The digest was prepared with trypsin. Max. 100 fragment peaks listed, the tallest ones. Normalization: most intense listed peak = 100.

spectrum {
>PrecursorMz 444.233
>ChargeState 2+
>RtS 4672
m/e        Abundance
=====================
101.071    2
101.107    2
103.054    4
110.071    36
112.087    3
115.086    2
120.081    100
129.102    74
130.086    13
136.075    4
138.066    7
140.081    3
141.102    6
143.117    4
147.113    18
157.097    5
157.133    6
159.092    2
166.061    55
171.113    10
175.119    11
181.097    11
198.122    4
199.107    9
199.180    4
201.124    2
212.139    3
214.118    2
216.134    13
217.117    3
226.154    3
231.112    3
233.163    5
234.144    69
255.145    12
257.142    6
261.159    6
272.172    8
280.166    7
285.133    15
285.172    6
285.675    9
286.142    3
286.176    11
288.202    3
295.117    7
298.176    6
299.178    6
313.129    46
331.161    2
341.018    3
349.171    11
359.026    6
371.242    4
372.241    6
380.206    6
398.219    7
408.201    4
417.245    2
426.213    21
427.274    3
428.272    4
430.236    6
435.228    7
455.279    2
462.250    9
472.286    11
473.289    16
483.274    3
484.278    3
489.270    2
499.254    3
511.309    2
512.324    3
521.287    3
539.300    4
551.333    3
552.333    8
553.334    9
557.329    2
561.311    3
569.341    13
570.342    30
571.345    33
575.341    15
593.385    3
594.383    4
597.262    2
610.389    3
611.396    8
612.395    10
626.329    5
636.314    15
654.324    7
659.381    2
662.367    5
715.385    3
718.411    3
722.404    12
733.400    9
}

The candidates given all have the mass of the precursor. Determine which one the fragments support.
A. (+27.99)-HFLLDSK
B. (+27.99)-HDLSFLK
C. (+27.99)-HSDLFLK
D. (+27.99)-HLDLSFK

Answer: A
Matching the b and y ions to the spectrum gives 11 for A, 3 for B, 3 for C and 3 for D.

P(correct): 90%
Identified fragments: 101.107 imm. K, 110.071 imm. H, 120.081 imm. F, 129.102 y1-H2O, 130.086 y1-NH3, 138.066 a1, 147.113 y1, 166.061 b1, 216.134 y2-H2O, 217.117 y2-NH3, 233.163 int. FL-CO, 234.144 y2, 261.159 int. FL, 285.133 a2, 295.117 b2-H2O, 313.129 b2, 331.161 y3-H2O, 349.171 y3, 398.219 a3, 408.201 b3-H2O, 426.213 b3, 435.228 precursor-H2O^2, 462.250 y4, 489.270 int. FLLD, 521.287 b4-H2O, 539.300 b4, 557.329 y5-H2O, 575.341 y5, 626.329 a5, 636.314 b5-H2O, 654.324 b5, 722.404 y6